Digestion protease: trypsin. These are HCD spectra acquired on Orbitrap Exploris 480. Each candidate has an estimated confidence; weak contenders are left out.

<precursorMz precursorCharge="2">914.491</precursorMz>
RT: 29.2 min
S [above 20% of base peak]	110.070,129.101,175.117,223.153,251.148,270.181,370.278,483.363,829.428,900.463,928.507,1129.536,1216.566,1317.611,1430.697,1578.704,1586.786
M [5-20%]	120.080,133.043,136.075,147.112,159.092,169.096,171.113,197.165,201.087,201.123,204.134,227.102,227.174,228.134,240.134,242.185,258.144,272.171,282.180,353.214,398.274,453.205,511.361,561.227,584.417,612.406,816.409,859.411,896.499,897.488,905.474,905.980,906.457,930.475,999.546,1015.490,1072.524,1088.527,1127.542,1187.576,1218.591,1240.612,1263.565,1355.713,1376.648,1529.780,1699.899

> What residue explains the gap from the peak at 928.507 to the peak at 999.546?
With a residue mass of 71.037, alanine (A) matches the gap of 71.039.

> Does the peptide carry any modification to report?
Negative.

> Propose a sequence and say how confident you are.
KIGVLTSGGDAPGMNAAIR
Confidence in the match: 99%
Alternatives: nothing close

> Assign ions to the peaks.
y14 (1317.611), y15 (1430.697), y9 (900.463), y13 (1216.566), y12 (1129.536), y8 (829.428), y1 (175.117), y17 (1586.786), a4 (370.278), IGV internal (270.181), b10 (928.507), a5 (483.363), b4 (398.274), p-NH3^2 (905.980), y11 (1072.524), b5 (511.361), p-H2O^2 (905.474), b11 (999.546), IG internal (171.113), y10 (1015.490), y18 (1699.899), y16 (1529.780), b6 (612.406), b2 (242.185), AP internal (169.096), b3-NH3 (282.180)